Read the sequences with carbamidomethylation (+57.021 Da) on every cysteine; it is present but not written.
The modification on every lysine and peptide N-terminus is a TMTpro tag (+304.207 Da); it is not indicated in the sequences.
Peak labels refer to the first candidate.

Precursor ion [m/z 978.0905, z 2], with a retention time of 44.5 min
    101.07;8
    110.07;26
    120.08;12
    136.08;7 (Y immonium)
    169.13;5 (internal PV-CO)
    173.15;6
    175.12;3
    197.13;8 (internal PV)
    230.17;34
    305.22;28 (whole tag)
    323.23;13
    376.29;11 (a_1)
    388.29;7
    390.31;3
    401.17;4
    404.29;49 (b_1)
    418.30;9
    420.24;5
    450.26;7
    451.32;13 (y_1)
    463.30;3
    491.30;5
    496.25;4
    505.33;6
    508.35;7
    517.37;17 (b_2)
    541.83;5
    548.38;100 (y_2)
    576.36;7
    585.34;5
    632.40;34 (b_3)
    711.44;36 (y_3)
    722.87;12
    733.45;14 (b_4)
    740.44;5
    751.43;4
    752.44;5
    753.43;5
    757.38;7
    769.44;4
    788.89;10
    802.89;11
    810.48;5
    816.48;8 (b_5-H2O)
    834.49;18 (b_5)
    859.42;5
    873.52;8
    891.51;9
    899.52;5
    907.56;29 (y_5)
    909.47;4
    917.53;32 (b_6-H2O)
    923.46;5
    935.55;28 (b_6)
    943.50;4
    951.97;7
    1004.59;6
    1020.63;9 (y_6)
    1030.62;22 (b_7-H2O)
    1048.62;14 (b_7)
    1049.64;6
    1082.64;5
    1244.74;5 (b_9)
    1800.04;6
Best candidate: VIDTTTLPVYPK
Certainty: near certain, 99%
Formula: C79[13C]14H153N15[15N]4O25
Precursor error: +1.5 ppm
Organism: Mus musculus
Observed mass: 1954.166 Da
Order not shown by the fragments: P8-V9

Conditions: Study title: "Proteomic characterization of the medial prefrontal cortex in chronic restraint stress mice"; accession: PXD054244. Material from Mus musculus was analysed. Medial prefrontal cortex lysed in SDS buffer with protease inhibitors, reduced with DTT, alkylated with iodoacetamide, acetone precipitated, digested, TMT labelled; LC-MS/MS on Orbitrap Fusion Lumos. Conditions of this sample: material: medial prefrontal cortex. The proteins underwent trypsin digestion. Data acquired on Orbitrap Fusion Lumos.